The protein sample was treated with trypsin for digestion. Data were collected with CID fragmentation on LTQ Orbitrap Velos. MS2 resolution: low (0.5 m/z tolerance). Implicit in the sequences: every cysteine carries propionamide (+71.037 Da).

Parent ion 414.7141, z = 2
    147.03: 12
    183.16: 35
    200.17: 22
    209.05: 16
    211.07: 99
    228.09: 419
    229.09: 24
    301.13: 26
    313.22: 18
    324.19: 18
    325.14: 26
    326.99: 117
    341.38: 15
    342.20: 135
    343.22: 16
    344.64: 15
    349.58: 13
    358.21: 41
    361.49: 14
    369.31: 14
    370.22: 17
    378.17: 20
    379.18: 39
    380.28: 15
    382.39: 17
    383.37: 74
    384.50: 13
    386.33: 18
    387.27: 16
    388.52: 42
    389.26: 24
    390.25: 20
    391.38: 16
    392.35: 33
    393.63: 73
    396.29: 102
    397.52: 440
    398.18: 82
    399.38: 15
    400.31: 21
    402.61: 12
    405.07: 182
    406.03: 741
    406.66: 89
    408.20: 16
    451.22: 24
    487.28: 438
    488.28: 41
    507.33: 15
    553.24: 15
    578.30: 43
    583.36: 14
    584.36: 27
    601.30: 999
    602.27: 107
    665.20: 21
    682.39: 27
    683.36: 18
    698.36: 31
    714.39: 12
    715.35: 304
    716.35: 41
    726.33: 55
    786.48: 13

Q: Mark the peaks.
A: 200.17 -> a2; 211.07 -> b2-NH3; 228.09 -> b2; 301.13 -> y5 2+; 325.14 -> b3-NH3; 342.20 -> b3; 358.21 -> y6 2+; 406.03 -> precursor-H2O 2+; 406.66 -> precursor-NH3 2+; 487.28 -> y4; 488.28 -> y4 13C; 584.36 -> y5-NH3; 601.30 -> y5; 602.27 -> y5 13C; 682.39 -> b6; 698.36 -> y6-NH3; 715.35 -> y6; 716.35 -> y6 13C

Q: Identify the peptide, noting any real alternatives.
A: INNPNEK (firm, 99%)

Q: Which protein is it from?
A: Glycosyltransferase (CD630_02400, Q18CX6), residues 584 to 590.

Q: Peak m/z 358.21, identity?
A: m/z 358.21 is assigned as y6 2+, that is, the last 6 residues (NNPNEK), charge 2+.

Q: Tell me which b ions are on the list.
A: b2, b3 and b6.

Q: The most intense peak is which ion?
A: Peak m/z 601.30 -> y5: the last 5 residues (NPNEK), charge 1+.